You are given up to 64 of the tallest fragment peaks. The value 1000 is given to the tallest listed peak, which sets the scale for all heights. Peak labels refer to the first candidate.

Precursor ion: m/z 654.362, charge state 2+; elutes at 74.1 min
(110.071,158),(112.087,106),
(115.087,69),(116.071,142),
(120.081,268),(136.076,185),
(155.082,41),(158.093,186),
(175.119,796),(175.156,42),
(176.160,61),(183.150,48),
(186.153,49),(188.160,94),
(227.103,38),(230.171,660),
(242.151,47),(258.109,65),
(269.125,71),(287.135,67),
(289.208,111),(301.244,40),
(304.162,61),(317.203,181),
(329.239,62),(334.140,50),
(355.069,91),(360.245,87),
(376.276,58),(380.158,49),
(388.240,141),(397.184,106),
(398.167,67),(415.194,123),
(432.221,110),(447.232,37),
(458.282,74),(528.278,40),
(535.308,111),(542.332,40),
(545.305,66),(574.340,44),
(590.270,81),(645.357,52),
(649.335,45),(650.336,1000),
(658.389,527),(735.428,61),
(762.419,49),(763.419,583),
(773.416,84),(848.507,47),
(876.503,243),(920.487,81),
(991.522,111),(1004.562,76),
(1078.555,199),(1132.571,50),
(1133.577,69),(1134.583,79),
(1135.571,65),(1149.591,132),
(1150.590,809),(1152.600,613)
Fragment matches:
| m/z | ion |
|---|---|
| 175.119 | y1 |
| 304.162 | y2 |
| 432.221 | y3 |
| 545.305 | y4 |
| 658.389 | y5 |
| 773.416 | y6 |
| 920.487 | y7 |
| 991.522 | y8 |
| 317.203 | b1 |
| 388.240 | b2 |
| 535.308 | b3 |
| 650.336 | b4 |
| 763.419 | b5 |
| 876.503 | b6 |
| 1004.562 | b7 |
| 158.093 | y1-NH3 |
| 287.135 | y2-NH3 |
| 415.194 | y3-NH3 |
| 528.278 | y4-NH3 |
| 289.208 | a1 |
| 360.245 | a2 |
| 735.428 | a5 |
| 848.507 | a6 |
| 645.357 | precursor-H2O++ |
| 242.151 | int(IQ) |
| 258.109 | int(QE) |
| 334.140 | int(AFD) |
| 447.232 | int(AFDL) |
| 112.087 | imm. R-NH3 |
| 120.081 | imm. F |
| 230.171 | whole tag |
Leading candidate: (tmt)-SAFDLIQER
Certainty: very high
Modifications: a TMT 6/10/11-plex tag on the N-terminus
Elemental formula: C55[13C]4H95N14[15N]O18
Explained intensity: 62%
Backbone bonds with an ion: 8 of 8
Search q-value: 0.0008
Protein match: Small ribosomal subunit protein uS7 (rpsG, Q31PV3)
Taxon: Synechococcus elongatus
Precursor neutral mass: 1306.709 Da

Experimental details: Sample source (organism): Synechococcus elongatus PCC 7942 = FACHB-805. The study asks how the circadian clock controls glycogen metabolism in the cyanobacterium Synechococcus elongatus PCC 7942, focusing on rhythmic condensation of glycogen synthase GlgA. Cells collected at dawn and dusk were separated into insoluble pellet and soluble supernatant fractions, and their proteomes were compared by TMT-labelled quantitative proteomics. Conditions of this sample: strain: PCC 7942; time: dawn; extract: insoluble pellet fraction. The proteins were cleaved with trypsin. Instrument: Orbitrap Fusion Lumos; fragmentation: HCD.